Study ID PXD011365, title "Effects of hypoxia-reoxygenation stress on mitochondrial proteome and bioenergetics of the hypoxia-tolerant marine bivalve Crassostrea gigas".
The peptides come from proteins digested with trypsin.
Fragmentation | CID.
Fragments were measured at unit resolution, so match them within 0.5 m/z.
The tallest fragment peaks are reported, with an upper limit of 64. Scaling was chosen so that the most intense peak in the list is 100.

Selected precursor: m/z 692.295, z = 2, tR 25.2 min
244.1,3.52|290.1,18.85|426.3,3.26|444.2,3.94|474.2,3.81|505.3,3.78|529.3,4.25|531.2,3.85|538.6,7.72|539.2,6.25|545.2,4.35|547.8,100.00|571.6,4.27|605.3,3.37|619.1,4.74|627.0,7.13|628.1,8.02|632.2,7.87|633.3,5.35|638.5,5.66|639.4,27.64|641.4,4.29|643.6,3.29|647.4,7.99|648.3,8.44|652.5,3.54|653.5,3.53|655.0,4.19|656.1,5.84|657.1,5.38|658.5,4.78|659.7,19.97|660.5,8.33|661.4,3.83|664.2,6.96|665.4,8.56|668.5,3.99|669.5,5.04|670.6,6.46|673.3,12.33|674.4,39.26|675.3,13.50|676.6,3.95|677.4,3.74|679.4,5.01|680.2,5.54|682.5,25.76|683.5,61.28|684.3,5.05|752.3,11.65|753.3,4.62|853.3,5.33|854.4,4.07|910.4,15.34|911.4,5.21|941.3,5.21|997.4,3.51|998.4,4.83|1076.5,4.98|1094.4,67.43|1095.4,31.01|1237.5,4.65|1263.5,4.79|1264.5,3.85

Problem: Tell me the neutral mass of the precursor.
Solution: 1382.575 Da, from (m/z − 1.00728) × 2.

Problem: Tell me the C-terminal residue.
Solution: K (lysine).

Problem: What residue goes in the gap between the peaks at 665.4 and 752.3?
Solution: The separation is 86.9, consistent with serine (S) at residue mass 87.0.

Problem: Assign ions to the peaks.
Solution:
- y5, 505.3
- y6, 665.4
- y7, 752.3
- y9, 910.4
- y10, 997.4
- y11, 1094.4
- y11 2+, 547.8
- y12 2+, 605.3
- b2, 290.1
- b4, 474.2
- b5, 531.2
- b6, 632.2
- b12, 1237.5
- y6-H2O, 647.4
- y6-NH3, 648.3
- y11-H2O, 1076.5
- prec-H2O 2+, 683.5
- y7 M+1, 753.3
- y9 M+1, 911.4
- y11 M+1, 1095.4

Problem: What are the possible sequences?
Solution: C(+71.04)DPSGTSC(+57.02)STGIK, 90%

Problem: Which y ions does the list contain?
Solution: y5, y6, y7, y9, y10, y11 and y12.

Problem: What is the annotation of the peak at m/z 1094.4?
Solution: That peak, m/z 1094.4, is y11: the last 11 residues (PSGTSCSTGIK), charge 1+.